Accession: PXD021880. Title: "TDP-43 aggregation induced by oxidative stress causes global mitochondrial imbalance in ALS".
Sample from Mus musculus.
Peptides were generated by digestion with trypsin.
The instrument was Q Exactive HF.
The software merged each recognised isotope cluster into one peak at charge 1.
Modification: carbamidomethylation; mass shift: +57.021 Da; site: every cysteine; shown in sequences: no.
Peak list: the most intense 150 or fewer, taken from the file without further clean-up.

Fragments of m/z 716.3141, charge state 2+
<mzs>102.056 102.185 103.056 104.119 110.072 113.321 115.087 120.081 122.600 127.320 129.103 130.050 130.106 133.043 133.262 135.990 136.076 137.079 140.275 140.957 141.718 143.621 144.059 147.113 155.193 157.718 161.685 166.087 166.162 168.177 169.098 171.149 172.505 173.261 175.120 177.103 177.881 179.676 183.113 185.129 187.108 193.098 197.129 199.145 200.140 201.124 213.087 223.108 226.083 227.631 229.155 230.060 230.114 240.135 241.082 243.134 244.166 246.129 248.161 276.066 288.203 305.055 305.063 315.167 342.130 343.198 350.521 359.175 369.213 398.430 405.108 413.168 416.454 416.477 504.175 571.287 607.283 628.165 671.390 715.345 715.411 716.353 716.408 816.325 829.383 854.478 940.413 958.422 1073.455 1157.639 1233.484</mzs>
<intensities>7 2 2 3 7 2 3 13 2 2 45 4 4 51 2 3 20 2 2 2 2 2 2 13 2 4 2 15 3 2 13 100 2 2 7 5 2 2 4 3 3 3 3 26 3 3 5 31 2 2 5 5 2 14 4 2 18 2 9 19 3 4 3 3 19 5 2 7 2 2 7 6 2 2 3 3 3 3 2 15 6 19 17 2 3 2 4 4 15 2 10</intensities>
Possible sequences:
- VVCDENGSKGYGF (0.99)
Modified residues: only the fixed ones | Molecular formula: C61H90N16O22S | Theoretical neutral mass: 1430.6136 Da | Precursor mass error: +0.0 ppm
Annotated peaks: 102.056 imm. E, 120.081 imm. F, 133.043 imm. C(cam), 136.076 imm. Y, 137.079 imm. Y isotope, 166.087 y1, 171.149 a2, 199.145 b2, 223.108 y2, 359.175 b3, 405.108 int. CDE, 504.175 int. VCDE, 571.287 y5, 829.383 y8, 940.413 y9-H2O, 958.422 y9, 1073.455 y10, 1233.484 y11